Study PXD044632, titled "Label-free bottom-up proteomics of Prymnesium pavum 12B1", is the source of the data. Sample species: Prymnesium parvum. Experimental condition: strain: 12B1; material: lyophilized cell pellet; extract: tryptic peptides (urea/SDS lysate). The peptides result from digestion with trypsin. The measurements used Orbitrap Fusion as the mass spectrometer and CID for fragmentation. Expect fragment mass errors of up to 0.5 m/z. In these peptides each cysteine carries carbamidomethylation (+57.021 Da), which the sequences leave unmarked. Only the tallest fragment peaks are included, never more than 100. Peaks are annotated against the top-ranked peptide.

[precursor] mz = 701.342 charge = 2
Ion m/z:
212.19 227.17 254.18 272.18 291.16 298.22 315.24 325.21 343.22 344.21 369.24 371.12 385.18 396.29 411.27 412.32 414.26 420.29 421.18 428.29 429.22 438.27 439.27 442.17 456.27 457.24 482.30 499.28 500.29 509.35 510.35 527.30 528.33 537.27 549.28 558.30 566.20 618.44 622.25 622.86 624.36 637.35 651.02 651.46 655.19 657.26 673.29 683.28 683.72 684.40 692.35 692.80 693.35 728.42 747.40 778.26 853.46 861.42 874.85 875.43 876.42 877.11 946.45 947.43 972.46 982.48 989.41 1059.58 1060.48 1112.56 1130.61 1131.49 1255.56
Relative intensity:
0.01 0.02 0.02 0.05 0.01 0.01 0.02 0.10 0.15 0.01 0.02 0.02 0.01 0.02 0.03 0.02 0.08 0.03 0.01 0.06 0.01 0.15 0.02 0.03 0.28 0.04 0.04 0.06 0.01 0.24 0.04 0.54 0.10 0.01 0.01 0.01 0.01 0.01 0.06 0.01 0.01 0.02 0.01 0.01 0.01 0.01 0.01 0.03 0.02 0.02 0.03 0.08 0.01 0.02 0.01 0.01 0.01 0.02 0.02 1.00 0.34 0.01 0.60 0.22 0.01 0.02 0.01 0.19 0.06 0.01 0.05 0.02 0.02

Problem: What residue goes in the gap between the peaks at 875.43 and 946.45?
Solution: Between the peaks lies a gap of 71.02, matching alanine (A), for which the residue mass is 71.04.

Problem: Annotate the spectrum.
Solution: [(420.29, "y4"), (875.43, "y8"), (946.45, "y9"), (1059.58, "y10"), (1130.61, "y11"), (622.25, "y12(2+)"), (272.18, "b3"), (343.22, "b4"), (456.27, "b5"), (527.30, "b6"), (254.18, "b3-H2O"), (325.21, "b4-H2O"), (438.27, "b5-H2O"), (509.35, "b6-H2O"), (315.24, "a4"), (428.29, "a5"), (499.28, "a6"), (692.35, "prec-H2O(2+)"), (421.18, "y4 13C"), (457.24, "b5 13C"), (528.33, "b6 13C"), (876.42, "y8 13C"), (947.43, "y9 13C"), (1060.48, "y10 13C"), (1131.49, "y11 13C")]

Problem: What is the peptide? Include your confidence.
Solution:
* SALALAPNDEEGSK [99%]

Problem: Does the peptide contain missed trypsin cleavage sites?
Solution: Zero.

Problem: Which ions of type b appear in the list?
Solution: b3, b4, b5 and b6.

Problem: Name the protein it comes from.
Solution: Uncharacterized protein (AB1Y20_010673, A0AB34IS24), residues 327 to 340.